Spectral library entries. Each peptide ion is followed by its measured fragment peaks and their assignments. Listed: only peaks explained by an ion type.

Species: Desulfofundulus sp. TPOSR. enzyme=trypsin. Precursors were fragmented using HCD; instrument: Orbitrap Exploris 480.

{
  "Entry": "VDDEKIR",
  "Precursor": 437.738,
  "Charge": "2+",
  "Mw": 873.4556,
  "peakList": [[157.109, 5, "y1-H2O+"], [175.120, 16, "y1+"], [187.109, 15, "a2+"], [215.104, 15, "b2+"], [264.170, 11, "y4-H2O++"], [273.176, 8, "y4++"], [288.205, 9, "y2+"], [330.133, 7, "b3+"], [330.689, 21, "y5++"], [379.692, 6, "y6-NH3++"], [388.203, 47, "y6++"], [416.300, 15, "y3+"], [428.731, 7, "precursor-H2O++"], [527.330, 4, "y4-H2O+"], [545.344, 28, "y4+"], [660.371, 60, "y5+"], [757.391, 9, "y6-H2O+"], [775.398, 100, "y6+"]]
}
Chance of being right: 0.99